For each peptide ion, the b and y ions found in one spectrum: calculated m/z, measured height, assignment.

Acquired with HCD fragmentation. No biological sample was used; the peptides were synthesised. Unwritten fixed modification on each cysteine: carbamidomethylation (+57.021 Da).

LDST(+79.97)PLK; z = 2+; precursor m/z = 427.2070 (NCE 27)
> 147.113/26 <y1>
> 229.118/29 <b2>
> 260.197/10 <y2>
> 357.250/32 <y3>
> 625.296/53 <y5>
> 740.323/100 <y6>

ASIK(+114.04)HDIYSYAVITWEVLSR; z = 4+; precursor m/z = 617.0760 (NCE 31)
> 159.076/3 <b2>
> 175.119/8 <y1>
> 262.151/22 <y2>
> 375.235/33 <y3>
> 395.216/10 <y6 2+>
> 440.238/4 <b7 2+>
> 445.740/8 <y7 2+>
> 474.303/63 <y4>
> 521.769/4 <b8 2+>
> 559.626/5 <b14 3+>
> 565.285/5 <b9 2+>
> 603.346/81 <y5>
> 646.817/18 <b10 2+>
> 651.335/4 <y16 3+>
> 682.336/100 <b11 2+>
> 731.870/66 <b12 2+>
> 766.384/4 <b6>
> 788.412/11 <b13 2+>
> 789.425/75 <y6>
> 838.936/13 <b14 2+>
> 879.468/7 <b7>
> 890.473/64 <y7>
> 1003.557/10 <y8>
> 1042.532/7 <b8>
> 1129.564/3 <b9>
> 1363.664/6 <b11>
> 1462.733/3 <b12>

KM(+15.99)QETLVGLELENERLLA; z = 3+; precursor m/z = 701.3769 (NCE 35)
> 203.139/41 <y2>
> 276.138/9 <b2>
> 317.647/6 <b5 2+>
> 374.189/13 <b6 2+>
> 404.196/5 <b3>
> 423.723/12 <b7 2+>
> 452.234/29 <b8 2+>
> 472.324/32 <y4>
> 508.776/16 <b9 2+>
> 533.239/12 <b4>
> 573.297/16 <b10 2+>
> 601.367/21 <y5>
> 634.286/32 <b5>
> 715.410/94 <y6>
> 747.371/86 <b6>
> 844.452/100 <y7>
> 846.439/52 <b7>
> 893.954/36 <b15 2+>
> 903.460/90 <b8>
> 950.496/25 <b16 2+>
> 957.536/73 <y8>
> 1016.544/22 <b9>
> 1086.579/37 <y9>
> 1145.587/22 <b10>
> 1199.663/5 <y10>
> 1256.684/15 <y11>
> 1258.671/4 <b11>

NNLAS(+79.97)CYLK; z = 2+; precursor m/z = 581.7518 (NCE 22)
> 147.113/38 <y1>
> 229.093/100 <b2>
> 260.197/15 <y2>
> 342.177/66 <b3>
> 413.214/11 <b4>
> 467.709/8 <y7 2+>
> 583.291/9 <y4>
> 750.289/46 <y5>
> 821.326/73 <y6>
> 934.410/64 <y7>

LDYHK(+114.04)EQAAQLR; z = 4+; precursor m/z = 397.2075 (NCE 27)
> 144.605/1 <y2 2+>
> 175.119/19 <y1>
> 208.634/2 <y3 2+>
> 229.118/9 <b2>
> 244.153/2 <y4 2+>
> 265.124/1 <b4 2+>
> 288.203/40 <y2>
> 343.498/2 <b7 3+>
> 367.177/3 <b8 3+>
> 392.182/2 <b3>
> 416.262/100 <y3>
> 450.714/2 <b6 2+>
> 487.299/38 <y4>
> 491.580/6 <y11 3+>
> 514.743/6 <b7 2+>
> 529.241/4 <b4>
> 550.262/11 <b8 2+>
> 558.336/17 <y5>
> 585.781/4 <b9 2+>
> 597.821/3 <y9 2+>
> 686.394/5 <y6>
> 815.437/1 <y7>
> 900.421/2 <b6>

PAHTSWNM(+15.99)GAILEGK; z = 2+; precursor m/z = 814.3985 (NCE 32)
> 147.113/31 <y1>
> 169.097/8 <b2>
> 204.134/100 <y2>
> 306.156/48 <b3>
> 333.177/50 <y3>
> 407.204/17 <b4>
> 446.261/65 <y4>
> 471.200/6 <b8 2+>
> 494.236/17 <b5>
> 499.711/21 <b9 2+>
> 535.230/27 <b10 2+>
> 559.345/23 <y5>
> 591.772/10 <b11 2+>
> 630.382/6 <y6>
> 680.315/13 <b6>
> 687.404/19 <y7>
> 712.835/6 <b13 2+>
> 730.354/33 <y13 2+>
> 765.872/4 <y14 2+>
> 794.358/13 <b7>
> 834.439/8 <y8>
> 941.393/8 <b8>
> 948.482/12 <y9>
> 998.415/6 <b9>
> 1069.452/35 <b10>
> 1134.561/13 <y10>
> 1182.536/27 <b11>
> 1221.593/27 <y11>
> 1295.620/12 <b12>
> 1322.641/21 <y12>
> 1424.663/6 <b13>

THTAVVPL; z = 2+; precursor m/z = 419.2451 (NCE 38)
> 132.102/9 <y1>
> 229.155/100 <y2>
> 239.114/59 <b2>
> 340.162/20 <b3>
> 411.199/30 <b4>
> 510.267/22 <b5>
> 609.336/3 <b6>

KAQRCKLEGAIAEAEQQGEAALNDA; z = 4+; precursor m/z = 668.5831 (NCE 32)
> 200.139/3 <b2>
> 205.082/73 <y2>
> 319.125/23 <y3>
> 386.716/2 <b6 2+>
> 432.209/9 <y4>
> 442.915/2 <b12 3+>
> 443.258/5 <b7 2+>
> 484.299/2 <b4>
> 485.929/10 <b13 3+>
> 503.246/4 <y5>
> 507.779/6 <b8 2+>
> 509.608/13 <b14 3+>
> 536.290/2 <b9 2+>
> 552.623/14 <b15 3+>
> 571.809/29 <b10 2+>
> 574.283/3 <y6>
> 595.309/16 <b16 3+>
> 628.351/50 <b11 2+>
> 637.995/16 <b17 3+>
> 657.002/26 <b18 3+>
> 663.869/52 <b12 2+>
> 700.016/15 <b19 3+>
> 723.695/7 <b20 3+>
> 728.390/95 <b13 2+>
> 747.374/2 <b21 3+>
> 760.347/3 <y8>
> 763.909/100 <b14 2+>
> 772.425/6 <b6>
> 828.430/85 <b15 2+>
> 885.509/3 <b7>
> 888.406/2 <y9>
> 892.460/41 <b16 2+>
> 956.489/15 <b17 2+>
> 985.000/10 <b18 2+>
> 1014.551/3 <b8>
> 1049.521/8 <b19 2+>
> 1071.573/2 <b9>
> 1085.039/5 <b20 2+>
> 1120.558/12 <b21 2+>
> 1142.610/3 <b10>
> 1255.694/2 <b11>

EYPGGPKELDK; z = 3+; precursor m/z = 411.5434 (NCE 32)
> 147.113/38 <y1>
> 262.140/18 <y2>
> 365.211/8 <y6 2+>
> 375.224/12 <y3>
> 393.721/12 <y7 2+>
> 422.232/54 <y8 2+>
> 470.759/100 <y9 2+>
> 504.266/13 <y4>
> 552.290/2 <y10 2+>
> 632.361/5 <y5>
> 729.414/7 <y6>
> 786.436/9 <y7>
> 843.457/26 <y8>

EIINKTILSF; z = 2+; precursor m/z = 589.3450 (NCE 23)
> 166.086/39 <y1>
> 243.134/27 <b2>
> 253.118/100 <y2>
> 356.218/5 <b3>
> 366.202/13 <y3>
> 463.289/3 <b8 2+>
> 468.282/11 <y8 2+>
> 470.261/1 <b4>
> 479.286/1 <y4>
> 506.806/7 <b9 2+>
> 580.334/8 <y5>
> 598.356/1 <b5>
> 699.404/1 <b6>
> 708.429/3 <y6>
> 812.488/6 <b7>
> 822.472/13 <y7>
> 925.572/15 <b8>
> 935.556/18 <y8>
> 1012.604/4 <b9>